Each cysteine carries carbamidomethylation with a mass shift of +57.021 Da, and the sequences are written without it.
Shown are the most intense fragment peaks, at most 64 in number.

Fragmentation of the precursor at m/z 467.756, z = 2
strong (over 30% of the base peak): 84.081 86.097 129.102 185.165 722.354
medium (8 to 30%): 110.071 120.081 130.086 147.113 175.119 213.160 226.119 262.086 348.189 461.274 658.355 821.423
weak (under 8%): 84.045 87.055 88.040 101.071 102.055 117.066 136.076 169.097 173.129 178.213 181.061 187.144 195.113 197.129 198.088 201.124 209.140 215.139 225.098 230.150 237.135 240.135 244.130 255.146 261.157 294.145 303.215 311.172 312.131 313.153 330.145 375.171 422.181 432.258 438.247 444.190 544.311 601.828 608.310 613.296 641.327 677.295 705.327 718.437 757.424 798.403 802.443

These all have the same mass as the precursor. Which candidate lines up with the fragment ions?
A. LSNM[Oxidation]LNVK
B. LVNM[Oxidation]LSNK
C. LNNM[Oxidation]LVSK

Choice B (LVNM[Oxidation]LSNK). A count of matched b and y ions gives 3 for A, 8 for B and 2 for C.

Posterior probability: 0.99
Explained peaks: 147.113 y1, 261.157 y2, 348.189 y3, 461.274 y4, 608.310 y5, 722.354 y6, 821.423 y7, 213.160 b2, 129.102 y1-18, 130.086 y1-17, 244.130 y2-17, 544.311 y5-64, 658.355 y6-64, 705.327 y6-17, 757.424 y7-64, 185.165 a2, 173.129 internal LS-28, 201.124 internal LS, 262.086 internal NM[Oxidation], 375.171 internal NM[Oxidation]L, 84.081 Imm-K-17, 86.097 Imm-L/I, 87.055 Imm-N